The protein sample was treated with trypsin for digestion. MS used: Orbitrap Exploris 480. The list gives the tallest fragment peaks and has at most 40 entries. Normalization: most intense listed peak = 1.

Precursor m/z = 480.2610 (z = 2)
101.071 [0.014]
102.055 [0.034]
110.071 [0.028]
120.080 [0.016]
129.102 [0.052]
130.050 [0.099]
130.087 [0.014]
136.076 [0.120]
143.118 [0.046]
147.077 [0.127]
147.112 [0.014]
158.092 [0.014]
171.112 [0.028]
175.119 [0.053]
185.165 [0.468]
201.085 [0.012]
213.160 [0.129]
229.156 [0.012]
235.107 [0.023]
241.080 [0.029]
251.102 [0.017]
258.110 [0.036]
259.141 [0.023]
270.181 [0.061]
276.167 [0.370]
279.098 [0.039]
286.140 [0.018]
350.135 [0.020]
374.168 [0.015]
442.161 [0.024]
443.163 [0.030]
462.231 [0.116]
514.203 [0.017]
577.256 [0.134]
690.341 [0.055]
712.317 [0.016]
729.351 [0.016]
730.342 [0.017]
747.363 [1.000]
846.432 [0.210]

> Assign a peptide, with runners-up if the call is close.
  IVGLDADTR (99%)

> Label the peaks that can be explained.
747.363,y7
185.165,a2
276.167,y2
846.432,y8
577.256,y5
213.160,b2
462.231,y4
270.181,b3
690.341,y6
175.119,y1
143.118,internal-GL-CO
171.112,internal-GL
259.141,y2-NH3
286.140,internal-GLD
730.342,y7-NH3
729.351,y7-H2O
374.168,y3-NH3
158.092,y1-NH3